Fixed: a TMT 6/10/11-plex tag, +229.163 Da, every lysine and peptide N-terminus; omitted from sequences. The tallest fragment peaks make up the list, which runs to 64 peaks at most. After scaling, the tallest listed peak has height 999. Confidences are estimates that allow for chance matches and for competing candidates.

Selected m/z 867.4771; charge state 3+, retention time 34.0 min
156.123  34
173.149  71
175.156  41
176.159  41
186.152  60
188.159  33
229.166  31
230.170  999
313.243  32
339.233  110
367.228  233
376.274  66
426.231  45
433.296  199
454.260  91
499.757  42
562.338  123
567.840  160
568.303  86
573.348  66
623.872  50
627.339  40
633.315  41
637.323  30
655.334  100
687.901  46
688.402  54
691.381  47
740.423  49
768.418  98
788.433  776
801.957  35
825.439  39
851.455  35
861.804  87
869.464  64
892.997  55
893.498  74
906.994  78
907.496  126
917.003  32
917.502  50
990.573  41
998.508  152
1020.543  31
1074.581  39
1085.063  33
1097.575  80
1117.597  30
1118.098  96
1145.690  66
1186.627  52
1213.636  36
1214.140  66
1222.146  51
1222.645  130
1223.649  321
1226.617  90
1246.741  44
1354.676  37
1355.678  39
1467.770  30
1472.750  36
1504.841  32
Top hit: HSNSLTEVEQTKPEEGK (confidence 99%)
Modifications: only the fixed ones; Formula: C103[13C]12H189N26[15N]3O38; Error: +1.3 ppm; Bond coverage: 16 of 16; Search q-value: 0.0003; Source protein: Glycogen-binding subunit 76A (Gbs-76A, Q9VVY3); Position in protein: 229-245; Order not fixed by the main ion series: none
Matched peaks: intact tag = 230.170; y5 = 788.433; b1 = 367.228; y2 = 433.296; b7 = 998.508; b12^2 M+1 = 907.496; y3 = 562.338; a1 = 339.233; b4 = 655.334; b5 = 768.418; b2 = 454.260; b9 = 1226.617; parent-NH3^3 = 861.804; b3 = 568.303; b8 = 1097.575; b12^2 = 906.994; y1 = 376.274; y6^2 = 573.348; y6 = 1145.690; b6 = 869.464; y8^2 M+1 = 688.402; y7^2 = 623.872; y12^2 M+1 = 917.502; a5 = 740.423; y4 = 691.381; y8^2 = 687.901; b6-H2O^2 = 426.231; y7 = 1246.741; b7^2 = 499.757; a4 = 627.339; b10 M+1 = 1355.678; b10 = 1354.676; b6-H2O = 851.455; y10^2 = 801.957; y12^2 = 917.003; y16^2 = 1117.597; b4-H2O = 637.323

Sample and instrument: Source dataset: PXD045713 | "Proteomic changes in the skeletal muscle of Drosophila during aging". Species of origin: Drosophila melanogaster. Sample details: run type: fraction series; strain: w1118; material: thorax (skeletal muscle), male; mixed conditions: age 1 week and 8 weeks; fraction: 4. Proteins were digested with trypsin. Recorded with HCD fragmentation (instrument: Orbitrap Fusion).